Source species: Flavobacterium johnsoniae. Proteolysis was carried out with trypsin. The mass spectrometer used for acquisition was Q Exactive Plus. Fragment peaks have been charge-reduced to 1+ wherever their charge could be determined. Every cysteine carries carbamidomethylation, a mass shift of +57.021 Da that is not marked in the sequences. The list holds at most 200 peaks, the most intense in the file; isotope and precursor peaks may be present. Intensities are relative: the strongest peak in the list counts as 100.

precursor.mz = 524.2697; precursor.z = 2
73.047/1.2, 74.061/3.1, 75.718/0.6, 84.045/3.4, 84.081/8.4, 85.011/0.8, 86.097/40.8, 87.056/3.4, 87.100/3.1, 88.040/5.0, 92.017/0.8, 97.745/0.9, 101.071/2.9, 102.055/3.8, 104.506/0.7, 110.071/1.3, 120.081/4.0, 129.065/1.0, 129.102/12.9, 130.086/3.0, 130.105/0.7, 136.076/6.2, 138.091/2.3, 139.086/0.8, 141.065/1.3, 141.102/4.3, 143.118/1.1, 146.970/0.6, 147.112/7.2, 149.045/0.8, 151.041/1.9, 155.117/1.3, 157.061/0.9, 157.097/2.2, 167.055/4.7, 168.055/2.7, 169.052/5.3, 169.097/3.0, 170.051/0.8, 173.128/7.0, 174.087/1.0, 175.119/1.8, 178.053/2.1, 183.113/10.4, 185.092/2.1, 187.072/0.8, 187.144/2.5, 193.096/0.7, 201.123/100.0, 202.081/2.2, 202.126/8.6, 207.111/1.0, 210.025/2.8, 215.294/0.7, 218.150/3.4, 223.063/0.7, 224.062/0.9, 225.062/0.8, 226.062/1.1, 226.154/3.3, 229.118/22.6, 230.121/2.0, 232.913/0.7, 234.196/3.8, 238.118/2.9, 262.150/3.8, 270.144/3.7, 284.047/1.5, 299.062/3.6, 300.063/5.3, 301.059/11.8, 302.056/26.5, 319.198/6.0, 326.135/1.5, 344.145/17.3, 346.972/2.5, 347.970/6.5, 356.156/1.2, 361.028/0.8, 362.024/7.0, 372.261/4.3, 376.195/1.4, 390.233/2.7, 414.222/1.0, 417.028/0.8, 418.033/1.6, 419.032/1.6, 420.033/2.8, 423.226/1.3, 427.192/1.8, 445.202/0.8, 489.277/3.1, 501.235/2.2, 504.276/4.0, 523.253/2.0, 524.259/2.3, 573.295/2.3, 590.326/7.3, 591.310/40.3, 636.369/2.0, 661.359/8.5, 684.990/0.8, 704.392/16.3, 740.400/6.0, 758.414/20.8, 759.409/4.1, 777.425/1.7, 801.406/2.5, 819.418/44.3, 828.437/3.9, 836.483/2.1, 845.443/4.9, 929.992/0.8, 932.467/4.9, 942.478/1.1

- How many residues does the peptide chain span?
  Length: 10 residues.

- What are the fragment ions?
  74.061	imm T
84.081	imm K-NH3
86.097	imm L/I
87.056	imm N
87.100	imm L/I iso1
88.040	a1
129.102	y1-H2O
130.086	y1-NH3
130.105	y1-H2O iso1
147.112	y1
174.087	SN-CO internal
201.123	a2
202.081	SN internal
202.126	a2 iso1
218.150	y2
229.118	b2
230.121	b2 iso1
319.198	y3
326.135	b3-H2O
344.145	b3
390.233	y4
504.276	y5
573.295	y6-H2O
591.310	y6
704.392	y7
801.406	y8-H2O
819.418	y8

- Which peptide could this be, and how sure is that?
  DLDISNATAK
Confidence: 99%

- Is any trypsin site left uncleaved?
  None present.

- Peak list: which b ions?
  b2 and b3.